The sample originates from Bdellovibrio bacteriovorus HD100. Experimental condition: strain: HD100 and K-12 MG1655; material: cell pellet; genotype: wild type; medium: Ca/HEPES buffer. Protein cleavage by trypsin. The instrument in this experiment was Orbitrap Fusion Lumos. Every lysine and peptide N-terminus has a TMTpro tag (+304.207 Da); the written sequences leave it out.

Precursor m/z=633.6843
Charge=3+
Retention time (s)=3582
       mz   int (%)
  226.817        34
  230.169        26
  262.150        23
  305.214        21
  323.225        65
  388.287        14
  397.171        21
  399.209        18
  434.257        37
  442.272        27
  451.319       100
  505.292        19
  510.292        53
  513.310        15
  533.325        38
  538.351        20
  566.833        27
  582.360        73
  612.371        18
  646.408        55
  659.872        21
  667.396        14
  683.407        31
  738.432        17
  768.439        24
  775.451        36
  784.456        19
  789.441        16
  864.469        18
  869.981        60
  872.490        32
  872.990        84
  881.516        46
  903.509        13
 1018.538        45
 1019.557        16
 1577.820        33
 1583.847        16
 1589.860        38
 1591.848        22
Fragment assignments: {"305.214": "tag ion", "434.257": "b1", "451.319": "y1", "533.325": "b2", "582.360": "y2", "646.408": "b3", "683.407": "y3", "775.451": "b4", "784.456": "y4", "881.516": "y5", "903.509": "b5", "1018.538": "b6"}
Putative peptide: EVLEQDPTTMK (0.99)
Modifications: only the fixed ones | Calculated monoisotopic mass: 1898.0316 Da | Precursor error: -0.3 ppm | Protein match: Uncharacterized protein (Bd3708, Q6MH50) | Position in protein: 49-59 | Measured neutral mass: 1898.031 Da